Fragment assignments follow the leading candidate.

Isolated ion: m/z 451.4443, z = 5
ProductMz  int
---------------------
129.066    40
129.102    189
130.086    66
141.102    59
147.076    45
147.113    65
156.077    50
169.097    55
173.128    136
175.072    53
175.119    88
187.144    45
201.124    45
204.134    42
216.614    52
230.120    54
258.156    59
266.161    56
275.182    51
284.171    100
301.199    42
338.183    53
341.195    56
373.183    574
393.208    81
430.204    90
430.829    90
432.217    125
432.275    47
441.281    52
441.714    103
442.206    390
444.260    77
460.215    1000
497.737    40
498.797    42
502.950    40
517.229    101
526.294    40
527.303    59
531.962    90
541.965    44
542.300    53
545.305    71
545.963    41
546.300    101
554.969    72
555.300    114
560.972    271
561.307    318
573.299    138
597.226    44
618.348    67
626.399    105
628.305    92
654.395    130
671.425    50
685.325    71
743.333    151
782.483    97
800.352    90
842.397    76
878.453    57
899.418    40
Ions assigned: y1-H2O = 129.102, y1-NH3 = 130.086, internal-SS-CO = 147.076, y1 = 147.113, internal-SL-CO = 173.128, internal-SS = 175.072, internal-SL = 201.124, b2 = 258.156, y2-H2O = 266.161, y2 = 284.171, b3 = 373.183, a4 = 432.217, b4-H2O = 442.206, b4 = 460.215, y12^3+ = 502.950, y13^3+ = 531.962, a5 = 545.305, y14^3+ = 560.972, y14^3+ iso1 = 561.307, b5 = 573.299, y5 = 628.305, y6 = 743.333, y7 = 842.397
Best hit: RTDSLSSLRPIK[Carbamidomethyl]VDSQEHK
P(correct): 60%
Could also be: -

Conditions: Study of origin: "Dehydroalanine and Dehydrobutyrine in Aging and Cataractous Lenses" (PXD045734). Origin (species): Homo sapiens. Recorded for this sample: material: lens fiber cells; extract: urea-insoluble fraction. Protein digestion was performed with trypsin. Precursors were fragmented using HCD; instrument: Q Exactive.